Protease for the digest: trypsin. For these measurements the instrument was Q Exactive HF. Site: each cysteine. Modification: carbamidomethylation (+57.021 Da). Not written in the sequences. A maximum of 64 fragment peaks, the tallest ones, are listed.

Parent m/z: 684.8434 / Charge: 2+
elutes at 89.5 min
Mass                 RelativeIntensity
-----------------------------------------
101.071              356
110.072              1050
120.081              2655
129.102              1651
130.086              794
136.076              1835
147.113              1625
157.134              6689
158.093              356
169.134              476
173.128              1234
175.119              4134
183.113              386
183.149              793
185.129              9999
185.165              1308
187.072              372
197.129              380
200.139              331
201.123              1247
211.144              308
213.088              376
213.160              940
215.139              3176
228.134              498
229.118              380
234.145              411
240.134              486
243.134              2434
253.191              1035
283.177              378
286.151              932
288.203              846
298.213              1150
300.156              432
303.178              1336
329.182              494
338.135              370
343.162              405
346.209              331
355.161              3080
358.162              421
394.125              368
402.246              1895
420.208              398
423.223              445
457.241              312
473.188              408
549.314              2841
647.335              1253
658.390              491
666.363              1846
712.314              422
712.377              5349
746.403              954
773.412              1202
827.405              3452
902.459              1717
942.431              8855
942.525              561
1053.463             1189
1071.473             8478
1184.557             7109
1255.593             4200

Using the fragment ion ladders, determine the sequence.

Precursor (2+) at m/z 684.8434: neutral mass 1367.672 Da.

Reading the y ions from the C-terminus, with water plus a proton (19.018) as the start:
y1 175.119: +156.101 = R
y2 303.178: +128.059 = Q
y3 402.246: +99.068 = V
y4 549.314: +147.068 = F
y5 712.377: +163.063 = Y
y6 827.405: +115.028 = D
y7 942.431: +115.026 = D
y8 1071.473: +129.042 = E
y9 1184.557: +113.084 = L/I
y10 1255.593: +71.036 = A
How far from the last y ion to MH+? 113.09 = L/I

b series from the N-terminal end, starting value H+ (1.007):
b2 185.129: +184.122 = a mass that would fit A + L/I
b3 298.213: +113.084 = L/I

IALEDDYFVQR is the matched peptide, and its calculated mass is 1367.672 Da. The ladders do not distinguish L from I.

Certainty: 99%
Labelled peaks:
175.119 → y1
303.178 → y2
402.246 → y3
549.314 → y4
712.377 → y5
827.405 → y6
942.431 → y7
1071.473 → y8
1184.557 → y9
1255.593 → y10
185.129 → b2
298.213 → b3
158.093 → y1-NH3
286.151 → y2-NH3
1053.463 → y8-H2O
157.134 → a2
200.139 → internal VQ-CO
215.139 → internal LE-CO
228.134 → internal VQ
243.134 → internal LE
358.162 → internal LED
394.125 → internal DDY
473.188 → internal LEDD
101.071 → Q immonium
120.081 → F immonium
136.076 → Y immonium